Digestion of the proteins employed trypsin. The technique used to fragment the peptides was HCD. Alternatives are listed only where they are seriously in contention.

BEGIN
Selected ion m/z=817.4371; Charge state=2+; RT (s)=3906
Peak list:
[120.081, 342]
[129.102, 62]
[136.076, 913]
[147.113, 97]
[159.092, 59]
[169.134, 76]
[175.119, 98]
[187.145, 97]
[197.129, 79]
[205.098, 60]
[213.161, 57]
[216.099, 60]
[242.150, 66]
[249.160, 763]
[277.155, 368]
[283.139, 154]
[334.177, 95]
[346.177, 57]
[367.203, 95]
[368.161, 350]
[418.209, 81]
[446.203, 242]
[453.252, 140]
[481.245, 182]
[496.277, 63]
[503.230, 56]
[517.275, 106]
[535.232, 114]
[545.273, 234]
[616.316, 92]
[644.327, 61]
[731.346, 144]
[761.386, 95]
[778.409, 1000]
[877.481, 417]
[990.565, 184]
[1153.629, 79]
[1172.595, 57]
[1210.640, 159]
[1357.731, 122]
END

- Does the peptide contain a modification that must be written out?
  No, nothing to report.

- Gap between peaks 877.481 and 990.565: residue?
  Subtraction gives 113.084, which matches the residue mass of leucine or isoleucine (L/I) (113.084).

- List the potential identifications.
  - YIFGYIVPANYVSK (prob. 99%)

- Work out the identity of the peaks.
  147.113,y1
496.277,y4
778.409,y7
877.481,y8
990.565,y9
1153.629,y10
1210.640,y11
1357.731,y12
277.155,b2
481.245,b4
129.102,y1-H2O
761.386,y7-NH3
249.160,a2
453.252,a4
169.134,VP-CO internal
197.129,VP internal
205.098,FG internal
213.161,IV internal
283.139,PAN internal
334.177,GYI internal
368.161,FGY internal
446.203,PANY internal
545.273,PANYV internal
120.081,immonium F
136.076,immonium Y

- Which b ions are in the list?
  b2 and b4.